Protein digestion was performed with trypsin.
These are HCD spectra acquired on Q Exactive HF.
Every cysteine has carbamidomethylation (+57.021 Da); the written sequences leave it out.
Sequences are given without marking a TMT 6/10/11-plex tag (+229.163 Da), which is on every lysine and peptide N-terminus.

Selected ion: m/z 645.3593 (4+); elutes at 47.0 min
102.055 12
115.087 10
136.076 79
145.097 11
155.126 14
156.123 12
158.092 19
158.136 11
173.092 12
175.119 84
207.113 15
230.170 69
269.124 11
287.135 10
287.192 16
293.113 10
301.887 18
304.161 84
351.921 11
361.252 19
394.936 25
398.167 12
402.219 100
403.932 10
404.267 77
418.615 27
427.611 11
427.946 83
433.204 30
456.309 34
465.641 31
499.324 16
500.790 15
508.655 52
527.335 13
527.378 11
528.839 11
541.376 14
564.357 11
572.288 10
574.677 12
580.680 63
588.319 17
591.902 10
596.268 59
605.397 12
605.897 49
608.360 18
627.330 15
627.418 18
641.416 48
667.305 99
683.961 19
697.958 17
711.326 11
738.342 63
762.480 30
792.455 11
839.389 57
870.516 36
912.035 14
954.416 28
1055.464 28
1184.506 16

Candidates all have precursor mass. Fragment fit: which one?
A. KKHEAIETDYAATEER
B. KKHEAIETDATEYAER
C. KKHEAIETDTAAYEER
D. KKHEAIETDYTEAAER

Answer: C, KKHEAIETDTAAYEER.

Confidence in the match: 99%
Assigned peaks: 175.119 (y_1), 304.161 (y_2), 433.204 (y_3), 596.268 (y_4), 667.305 (y_5), 738.342 (y_6), 839.389 (y_7), 954.416 (y_8), 1055.464 (y_9), 1184.506 (y_10), 541.376 (b_3++), 361.252 (b_3+++), 605.897 (b_4++), 404.267 (b_4+++), 641.416 (b_5++), 427.946 (b_5+++), 697.958 (b_6++), 465.641 (b_6+++), 762.480 (b_7++), 508.655 (b_7+++), 870.516 (b_9++), 580.680 (b_9+++), 158.092 (y_1-NH3), 287.135 (y_2-NH3), 912.035 (b_10-H2O++), 145.097 (internal TA-CO), 173.092 (internal TA), 293.113 (internal YE), 102.055 (immonium E), 136.076 (immonium Y), 230.170 (intact tag)